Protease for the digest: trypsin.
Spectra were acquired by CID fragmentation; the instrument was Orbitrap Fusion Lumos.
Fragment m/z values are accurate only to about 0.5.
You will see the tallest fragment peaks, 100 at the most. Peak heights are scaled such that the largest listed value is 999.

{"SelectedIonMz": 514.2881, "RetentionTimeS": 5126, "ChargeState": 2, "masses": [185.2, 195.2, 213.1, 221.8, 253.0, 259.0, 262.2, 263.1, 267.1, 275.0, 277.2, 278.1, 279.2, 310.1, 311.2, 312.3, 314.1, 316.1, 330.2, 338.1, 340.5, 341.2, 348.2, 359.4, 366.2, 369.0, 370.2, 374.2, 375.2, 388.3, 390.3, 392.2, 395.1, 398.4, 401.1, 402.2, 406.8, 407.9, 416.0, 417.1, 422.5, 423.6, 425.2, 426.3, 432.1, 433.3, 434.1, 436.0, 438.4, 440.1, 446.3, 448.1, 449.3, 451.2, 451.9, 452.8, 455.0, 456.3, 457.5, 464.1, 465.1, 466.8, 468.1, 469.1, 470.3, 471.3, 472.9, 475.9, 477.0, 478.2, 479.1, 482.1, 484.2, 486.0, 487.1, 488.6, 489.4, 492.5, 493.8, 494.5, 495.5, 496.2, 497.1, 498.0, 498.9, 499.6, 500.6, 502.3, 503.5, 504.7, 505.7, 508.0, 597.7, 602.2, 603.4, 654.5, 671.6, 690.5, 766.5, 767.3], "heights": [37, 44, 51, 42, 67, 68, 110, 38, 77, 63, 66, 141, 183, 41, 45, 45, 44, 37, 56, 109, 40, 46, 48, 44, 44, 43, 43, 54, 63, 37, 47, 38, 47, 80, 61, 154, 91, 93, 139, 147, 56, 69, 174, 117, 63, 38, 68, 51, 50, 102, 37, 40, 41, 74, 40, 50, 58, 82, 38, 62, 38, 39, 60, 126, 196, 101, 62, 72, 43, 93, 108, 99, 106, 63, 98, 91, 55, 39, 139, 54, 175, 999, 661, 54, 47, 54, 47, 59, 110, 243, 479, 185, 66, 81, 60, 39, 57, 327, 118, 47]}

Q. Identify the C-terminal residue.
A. The residue is lysine (K).

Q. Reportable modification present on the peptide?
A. Yes. Modification list: cyclisation to pyroglutamate on the N-terminus.

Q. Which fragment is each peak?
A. {"y2 +DK": 262.2, "y3 +I": 375.2, "y4 +L": 488.6, "y5 +D": 603.4, "y6 +S": 690.5, "b3 +[Gln->pyro-Glu]-QLL": 338.1, "b4 +S": 425.2, "b7 +DLI": 766.5, "parent-H2O^2": 505.7, "b7+i": 767.3}

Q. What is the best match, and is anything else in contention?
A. [Gln->pyro-Glu]-QLLSDLIDK (very likely)

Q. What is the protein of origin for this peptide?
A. Plexin-A2 (PLXNA2, O75051, Homo sapiens), residues 1407 to 1415.

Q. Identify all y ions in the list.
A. y2, y3, y4, y5 and y6.